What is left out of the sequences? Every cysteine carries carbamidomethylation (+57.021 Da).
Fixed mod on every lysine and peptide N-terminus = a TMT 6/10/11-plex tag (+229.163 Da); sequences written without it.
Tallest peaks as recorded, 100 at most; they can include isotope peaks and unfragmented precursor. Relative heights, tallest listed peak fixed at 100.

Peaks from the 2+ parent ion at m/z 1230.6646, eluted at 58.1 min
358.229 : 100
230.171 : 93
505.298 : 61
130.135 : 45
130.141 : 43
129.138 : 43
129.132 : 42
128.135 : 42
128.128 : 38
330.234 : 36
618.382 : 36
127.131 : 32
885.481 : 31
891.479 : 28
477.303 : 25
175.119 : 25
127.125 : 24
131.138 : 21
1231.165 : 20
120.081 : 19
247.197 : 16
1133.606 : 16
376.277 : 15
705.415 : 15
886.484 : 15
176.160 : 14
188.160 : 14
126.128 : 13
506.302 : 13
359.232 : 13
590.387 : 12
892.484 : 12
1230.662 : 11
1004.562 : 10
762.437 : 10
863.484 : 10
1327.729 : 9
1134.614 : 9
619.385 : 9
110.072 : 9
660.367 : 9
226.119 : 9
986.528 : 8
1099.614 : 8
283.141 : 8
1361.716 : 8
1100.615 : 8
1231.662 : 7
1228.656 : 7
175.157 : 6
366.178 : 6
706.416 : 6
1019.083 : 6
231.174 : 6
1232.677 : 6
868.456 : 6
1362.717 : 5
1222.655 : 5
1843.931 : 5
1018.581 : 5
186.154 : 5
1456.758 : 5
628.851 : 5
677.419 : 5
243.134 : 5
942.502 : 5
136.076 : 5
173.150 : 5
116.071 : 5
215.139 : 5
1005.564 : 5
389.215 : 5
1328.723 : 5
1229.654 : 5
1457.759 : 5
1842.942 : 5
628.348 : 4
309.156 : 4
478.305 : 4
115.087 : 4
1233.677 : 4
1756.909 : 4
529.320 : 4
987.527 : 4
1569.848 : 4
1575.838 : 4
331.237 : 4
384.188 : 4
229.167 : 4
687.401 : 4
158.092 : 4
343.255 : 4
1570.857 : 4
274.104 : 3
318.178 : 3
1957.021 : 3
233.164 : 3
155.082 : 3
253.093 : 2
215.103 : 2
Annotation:
immonium F	120.081
reporter	126.128
reporter	127.125
reporter	127.131
reporter	128.128
reporter	128.135
reporter	129.132
reporter	129.138
reporter	130.135
reporter	130.141
reporter	131.138
y1-17	158.092
y1	175.119
int(AE[+14.0157])	215.103
int(LT)	215.139
int(PQ)	226.119
intact tag	230.171
intact tag iso1	231.174
int(EL)	243.134
int(SGE)	274.104
int(PQG)	283.141
y2	318.178
a1	330.234
a1 iso1	331.237
b1	358.229
b1 iso1	359.232
int(TPQG)	384.188
y3	389.215
a2	477.303
a2 iso1	478.305
b2	505.298
b2 iso1	506.302
a3	590.387
b3	618.382
b3 iso1	619.385
y6	660.367
a4	677.419
b4-18	687.401
b4	705.415
b4 iso1	706.416
b5	762.437
a6	863.484
y8-17	868.456
y8	885.481
y8 iso1	886.484
b6	891.479
b6 iso1	892.484
y9	986.528
y9 iso1	987.527
b7	1004.562
b7 iso1	1005.564
y10	1099.614
y10 iso1	1100.615
b8	1133.606
b8 iso1	1134.614
y11	1228.656
y11 iso1	1229.654
precursor^2	1230.662
precursor^2 iso1	1231.165
precursor^2 iso2	1231.662
y12	1327.729
y12 iso1	1328.723
b10	1361.716
b10 iso1	1362.717
y13	1456.758
y13 iso1	1457.759
y14	1569.848
y14 iso1	1570.857
b12	1575.838
y17	1842.942
y17 iso1	1843.931
Assignment: QFLSGELEVELTPQGTLAE[+14.0157]R (prob. 90%)
Mods: methylation on E19
Elemental formula: C106[13C]4H179N26[15N]O36
Monoisotopic mass: 2459.3111 Da
Precursor mass error: +1.5 ppm
Matched intensity: 87%
Backbone bonds with an ion: 16 of 19
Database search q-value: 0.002
Species: Mus musculus
Neutral mass: 2459.315 Da
Order taken from the database: P13-Q14, G15-L17

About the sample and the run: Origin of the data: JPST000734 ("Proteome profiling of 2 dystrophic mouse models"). The biological source of the sample is Mus musculus. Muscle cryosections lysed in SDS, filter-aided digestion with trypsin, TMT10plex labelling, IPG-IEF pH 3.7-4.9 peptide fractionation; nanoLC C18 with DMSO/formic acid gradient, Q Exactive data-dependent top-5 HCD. Sample conditions: strain: C57BL/6 background; material: tibialis anterior muscle; health: mixed: healthy and Duchenne muscular dystrophy models; time: 16 weeks of age; multiplexed genotypes: wild type, mdx, mdx52 (3 mice each); fraction: IEF fraction 35. The protein sample was treated with trypsin for digestion. Precursors were fragmented using HCD; instrument: Q Exactive.